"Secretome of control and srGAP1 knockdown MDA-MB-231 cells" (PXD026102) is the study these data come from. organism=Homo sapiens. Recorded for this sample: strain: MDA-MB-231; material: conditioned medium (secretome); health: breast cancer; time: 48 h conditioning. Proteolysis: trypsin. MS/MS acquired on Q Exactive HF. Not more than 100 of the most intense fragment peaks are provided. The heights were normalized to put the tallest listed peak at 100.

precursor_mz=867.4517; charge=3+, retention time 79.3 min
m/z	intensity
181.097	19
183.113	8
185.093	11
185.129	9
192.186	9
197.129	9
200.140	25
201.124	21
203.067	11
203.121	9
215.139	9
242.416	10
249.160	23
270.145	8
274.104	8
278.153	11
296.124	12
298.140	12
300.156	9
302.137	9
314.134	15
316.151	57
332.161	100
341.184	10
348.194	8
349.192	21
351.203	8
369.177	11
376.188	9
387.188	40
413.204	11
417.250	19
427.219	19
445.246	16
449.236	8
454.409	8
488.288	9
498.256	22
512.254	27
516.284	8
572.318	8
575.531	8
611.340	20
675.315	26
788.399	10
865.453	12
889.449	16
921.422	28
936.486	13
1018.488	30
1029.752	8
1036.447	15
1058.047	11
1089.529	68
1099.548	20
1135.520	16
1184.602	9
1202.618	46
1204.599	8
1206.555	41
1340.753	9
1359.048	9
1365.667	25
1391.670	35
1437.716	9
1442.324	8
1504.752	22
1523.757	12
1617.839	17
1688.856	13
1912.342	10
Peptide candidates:
  SDLAVPSELALLK[Carbamidomethyl]AVDTWSWGER (strong)
Theoretical neutral mass: 2599.3282 Da | Bonds covered: 12 of 22 | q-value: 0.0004 | Neutral mass: 2599.333 Da | Order not shown by the fragments: S1-D2, P6-A10, T17-W20, G21-R23
Assigned peaks:
181.097,y3^2
203.067,b2
296.124,internal-PSE-H2O
298.140,b3-H2O
300.156,internal-DLA
314.134,internal-PSE
316.151,b3
369.177,b4-H2O
387.188,b4
413.204,internal-VPSE
427.219,internal-PSEL
498.256,internal-PSELA
611.340,internal-PSELAL
921.422,y7
1036.447,y8
1058.047,y18^2
1135.520,y9
1204.599,b22-H2O^2
1206.555,y10
1391.670,y11
1504.752,y12
1617.839,y13